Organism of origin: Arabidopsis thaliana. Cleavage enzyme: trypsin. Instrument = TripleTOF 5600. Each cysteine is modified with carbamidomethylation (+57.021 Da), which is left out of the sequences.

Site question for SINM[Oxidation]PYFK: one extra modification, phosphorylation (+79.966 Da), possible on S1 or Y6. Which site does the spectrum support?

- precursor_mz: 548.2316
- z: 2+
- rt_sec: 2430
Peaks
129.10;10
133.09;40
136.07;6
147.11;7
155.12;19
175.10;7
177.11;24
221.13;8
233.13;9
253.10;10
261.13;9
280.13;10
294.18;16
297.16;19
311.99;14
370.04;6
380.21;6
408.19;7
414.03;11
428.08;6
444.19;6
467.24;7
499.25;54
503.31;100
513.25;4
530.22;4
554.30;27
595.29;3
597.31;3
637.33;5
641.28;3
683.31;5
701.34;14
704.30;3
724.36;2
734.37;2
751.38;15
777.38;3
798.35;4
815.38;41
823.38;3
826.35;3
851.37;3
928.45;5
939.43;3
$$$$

The modification is located at S1, i.e. S[Phospho]INM[Oxidation]PYFK. Take y4 at 554.30, y5 at 701.34 and y6 at 815.38: this evidence fits S1 and not Y6.

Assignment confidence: firm
Ions assigned: {"parent-H3PO4++": 499.25, "y6": 815.38, "y4": 554.30, "b3-H3PO4": 297.16, "y2": 294.18, "y6-CH4SO": 751.38, "y5": 701.34, "a2": 253.10, "y1-H2O": 129.10, "y1": 147.11, "y6++": 408.19, "imm. Y": 136.07, "b4-H3PO4": 444.19, "y5-CH4SO": 637.33, "y7": 928.45, "y6-NH3": 798.35, "b6-H3PO4": 704.30, "b7-H3PO4": 851.37}